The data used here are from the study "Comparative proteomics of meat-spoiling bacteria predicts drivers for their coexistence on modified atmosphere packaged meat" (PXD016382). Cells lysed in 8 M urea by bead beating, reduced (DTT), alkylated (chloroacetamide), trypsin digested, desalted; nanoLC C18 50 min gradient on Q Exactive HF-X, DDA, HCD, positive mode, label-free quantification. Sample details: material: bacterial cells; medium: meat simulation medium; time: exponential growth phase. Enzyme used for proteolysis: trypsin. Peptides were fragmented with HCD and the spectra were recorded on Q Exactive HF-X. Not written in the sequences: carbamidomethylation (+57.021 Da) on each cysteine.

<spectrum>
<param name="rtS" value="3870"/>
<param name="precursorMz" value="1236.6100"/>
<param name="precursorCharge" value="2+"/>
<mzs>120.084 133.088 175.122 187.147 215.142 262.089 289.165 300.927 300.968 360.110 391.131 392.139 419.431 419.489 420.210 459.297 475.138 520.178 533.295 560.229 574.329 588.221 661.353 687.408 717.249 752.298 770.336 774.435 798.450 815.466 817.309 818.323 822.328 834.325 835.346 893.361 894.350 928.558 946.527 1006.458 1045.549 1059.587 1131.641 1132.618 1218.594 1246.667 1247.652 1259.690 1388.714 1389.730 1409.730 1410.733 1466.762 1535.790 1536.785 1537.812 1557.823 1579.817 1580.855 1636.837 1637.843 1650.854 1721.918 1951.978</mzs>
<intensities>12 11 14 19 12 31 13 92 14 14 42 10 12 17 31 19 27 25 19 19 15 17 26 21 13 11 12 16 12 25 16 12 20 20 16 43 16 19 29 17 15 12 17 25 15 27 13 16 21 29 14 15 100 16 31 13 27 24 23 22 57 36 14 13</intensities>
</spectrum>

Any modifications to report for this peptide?
Negative.

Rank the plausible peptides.
DEDDLYAAIGYNSVTALQIMNR, probability 0.99

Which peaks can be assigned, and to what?
y1 = 175.122, y2 = 289.165, b3 = 360.110, y3 = 420.210, b4 = 475.138, y4 = 533.295, a5 = 560.229, b5 = 588.221, y5 = 661.353, y6 = 774.435, b7 = 822.328, b8 = 893.361, y8 = 946.527, b9 = 1006.458, y10 = 1132.618, y11 = 1246.667, y12 = 1409.730, y12 iso1 = 1410.733, y13 = 1466.762, y14 = 1579.817, y15 = 1650.854, y16 = 1721.918

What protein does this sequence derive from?
GTP pyrophosphokinase (rsh, A0A1D2KV69, Brochothrix thermosphacta), residues 528 to 549.